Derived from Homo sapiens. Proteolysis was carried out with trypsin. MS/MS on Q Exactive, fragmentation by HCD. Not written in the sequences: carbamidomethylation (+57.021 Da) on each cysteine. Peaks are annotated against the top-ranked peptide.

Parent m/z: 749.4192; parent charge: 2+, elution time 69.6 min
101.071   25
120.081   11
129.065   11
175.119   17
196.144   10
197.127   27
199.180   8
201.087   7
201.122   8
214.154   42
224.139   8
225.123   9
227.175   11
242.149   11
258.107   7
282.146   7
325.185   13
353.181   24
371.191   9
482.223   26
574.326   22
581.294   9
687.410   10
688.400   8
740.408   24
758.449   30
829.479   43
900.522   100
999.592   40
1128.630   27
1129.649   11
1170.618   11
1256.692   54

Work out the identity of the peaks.
y1 +R 175.119
y5 574.326
y6 +L 687.410
y7 +A 758.449
y8 +A 829.479
y9 +A 900.522
y10 +V 999.592
y11 +E 1128.630
y13 +GA 1256.692
b2 +QL 242.149
b2-H2O 224.139
b2-NH3 225.123
b3-NH3 282.146
b4-NH3 353.181
b5-NH3 482.223
b6-NH3 581.294
a1 101.071
a2 214.154
GA internal 129.065
AE internal 201.087
SL internal 201.122
GAE internal 258.107
LGAE internal 371.191

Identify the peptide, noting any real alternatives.
QLGAEVAAALASLQR (almost certain)